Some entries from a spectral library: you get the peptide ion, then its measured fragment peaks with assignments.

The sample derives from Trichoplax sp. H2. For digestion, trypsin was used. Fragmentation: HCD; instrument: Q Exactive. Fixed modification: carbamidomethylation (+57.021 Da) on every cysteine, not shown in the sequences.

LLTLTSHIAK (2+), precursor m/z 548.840
83.061, 2%
84.045, 8%
84.081, 20% Imm-K-NH3
86.097, 100% Imm-L/I
87.056, 5%
88.040, 1%
96.757, 4%
101.071, 2%
102.055, 2%
104.053, 6%
110.072, 8% Imm-H
120.081, 21%
127.087, 1%
129.102, 22% y1-H2O
129.111, 2%
130.086, 12% y1-NH3
131.082, 1%
136.076, 10%
146.060, 2%
147.113, 20% y1
157.061, 1%
157.133, 2% int(IA-CO)
158.092, 2%
173.128, 29%
174.088, 2%
175.119, 16%
185.129, 1% int(IA)
187.144, 13% int(LT-CO)
197.129, 1% int(LT-H2O)
199.180, 45% a2
199.198, 2%
200.139, 2% y2-H2O
201.123, 11% y2-NH3
215.139, 10% int(LT)
218.150, 2% y2
227.175, 16% b2
233.165, 9%
243.132, 2%
251.150, 2% int(HI)
260.197, 2%
261.160, 8%
261.971, 2%
271.176, 2%
310.214, 7% b3-H2O
326.146, 4% int(TSH)
328.223, 2% b3
338.182, 2% int(SHI)
359.241, 2%
375.058, 4%
426.751, 2% y8-H2O²⁺
435.757, 2% y8²⁺
439.233, 2% int(LTSH)
531.268, 2%
555.326, 4% y5
653.369, 5%
656.370, 14% y6
662.340, 2%
764.396, 2%
769.461, 5% y7
773.356, 1%
774.366, 2%
837.337, 2%
870.503, 15% y8
895.440, 6%
Probability correct: 99%

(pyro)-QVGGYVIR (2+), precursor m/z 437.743
61.502, 2%
63.111, 2%
66.658, 2%
70.066, 22%
72.081, 44% Imm-V
74.061, 4%
80.754, 2%
80.799, 2%
84.045, 4% a1
84.081, 11%
86.097, 100% Imm-L/I
87.056, 3% int(GG-CO)
88.039, 4%
96.755, 5%
96.760, 3%
100.423, 3%
101.071, 3% Imm-Q
102.055, 3%
106.821, 3%
110.071, 4%
115.050, 2% int(GG)
120.081, 17%
127.087, 3%
129.102, 13%
130.086, 4%
136.075, 37% Imm-Y
139.165, 3%
143.117, 3%
145.097, 4%
147.112, 5%
175.119, 25% y1
183.113, 28% a2
193.097, 4% b2-H2O
201.123, 3%
211.107, 4% b2
244.165, 5%
275.671, 5% y4²⁺
278.117, 2%
288.202, 18% y2
347.473, 3%
375.235, 3%
387.271, 29% y3
484.835, 3%
495.371, 3%
550.324, 3%
607.356, 4% y5
664.374, 3% y6
Probability correct: 99%

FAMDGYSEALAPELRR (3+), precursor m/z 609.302
128.288, 4%
129.103, 5%
136.075, 19% Imm-Y
157.944, 4%
159.112, 7%
169.095, 4% int(AP)
175.119, 11% y1
185.165, 6%
191.118, 97% a2
207.111, 4%
219.113, 45% b2
221.084, 8%
247.075, 6% int(MD)
299.061, 5%
335.703, 5% y5²⁺
355.070, 56%
386.719, 4%
463.282, 18% y8²⁺
527.801, 4% y9²⁺
571.321, 16% y10²⁺
653.360, 9%
670.398, 8% y5
681.362, 100% y12²⁺
724.408, 7% y6-NH3
738.877, 71% y13²⁺
795.889, 10% y14-NH3²⁺
804.392, 83% y14²⁺
839.914, 35% y15²⁺
Probability correct: 99%

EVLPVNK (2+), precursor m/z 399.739
56.050, 3%
57.953, 1%
69.071, 2%
70.066, 18% Imm-P
72.081, 19% Imm-V
74.061, 12%
79.234, 1%
83.061, 2%
84.045, 7% Imm-E-H2O
84.081, 11% Imm-K-NH3
86.097, 100% Imm-L/I
88.310, 1%
96.756, 7%
101.071, 1%
102.055, 6% a1
110.071, 12%
115.087, 3%
119.082, 2%
120.081, 35%
129.102, 16% y1-H2O
130.086, 5% y1-NH3
135.591, 1%
136.076, 39%
143.081, 2%
143.118, 6%
147.113, 9% y1
157.133, 2%
159.113, 2%
165.055, 8%
169.133, 5% int(PV-CO)
173.128, 2%
175.119, 7%
182.081, 13%
183.113, 12%
183.149, 1%
197.128, 2% int(PV)
199.180, 2%
201.123, 15% a2
207.113, 2%
211.107, 1% b2-H2O
221.129, 9%
226.118, 2%
229.118, 6% b2
229.142, 7% y4²⁺
244.166, 1%
261.156, 13% y2
261.972, 3%
276.160, 1%
285.134, 2%
285.684, 2% y5²⁺
288.203, 2%
311.172, 3% int(PVN)
328.209, 5%
360.224, 2% y3
374.342, 1%
382.216, 1%
441.255, 2%
442.275, 3%
451.243, 2%
457.276, 22% y4
469.254, 3%
485.286, 2%
514.300, 2%
663.474, 1%
Probability correct: 98%